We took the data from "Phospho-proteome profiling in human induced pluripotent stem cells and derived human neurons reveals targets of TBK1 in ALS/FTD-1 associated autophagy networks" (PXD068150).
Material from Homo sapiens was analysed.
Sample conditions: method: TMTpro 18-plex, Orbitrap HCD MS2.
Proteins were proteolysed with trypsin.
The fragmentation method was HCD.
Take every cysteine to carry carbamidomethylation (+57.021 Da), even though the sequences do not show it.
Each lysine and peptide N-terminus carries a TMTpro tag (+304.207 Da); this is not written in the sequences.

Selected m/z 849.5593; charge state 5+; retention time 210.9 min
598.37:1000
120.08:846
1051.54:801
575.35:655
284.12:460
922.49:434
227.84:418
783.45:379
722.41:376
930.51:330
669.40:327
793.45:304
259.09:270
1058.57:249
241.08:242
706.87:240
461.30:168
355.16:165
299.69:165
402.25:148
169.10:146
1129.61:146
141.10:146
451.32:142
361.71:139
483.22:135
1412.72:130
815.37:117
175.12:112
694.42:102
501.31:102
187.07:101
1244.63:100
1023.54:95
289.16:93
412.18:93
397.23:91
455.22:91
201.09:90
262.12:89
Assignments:
- 175.12: y1 +R
- 289.16: y2 +N
- 402.25: y3 +I
- 501.31: y4 +V
- 598.37: y5 +P
- 299.69: y5^2
- 669.40: y6 +A
- 783.45: y7 +N
- 930.51: y8 +F
- 1058.57: y10 +GA
- 1129.61: y11 +A
- 1244.63: y12 +D
- 1412.72: y14 +PA
- 706.87: y14^2
- 461.30: b2 +GV
- 575.35: b3 +N
- 722.41: b4 +F
- 793.45: b5 +A
- 922.49: b6 +E
- 1051.54: b7 +E
- 694.42: a4
- 1023.54: a7
- 141.10: internal AP-CO
- 169.10: internal AP
- 187.07: internal GE
- 201.09: internal AE
- 241.08: internal EE-H2O
- 259.09: internal EE
- 262.12: internal NF
- 284.12: internal PAD
- 355.16: internal APAD
- 412.18: internal PADAG
- 483.22: internal PADAGA
- 120.08: imm. F
Possible sequences:
1. GVNFAEEPM(+15.99)QS(+79.97)DS(+79.97)EDGEEEEAAPADAGAFNAPVINR: confident, 99%
Mods: oxidation on M9, phosphorylation on S11 and phosphorylation on S13; Molecular formula: C165[13C]7H262N44[15N]2O73P2S; Mass error: +0.6 ppm; Matched intensity: 90%; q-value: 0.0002; Protein's organism: Homo sapiens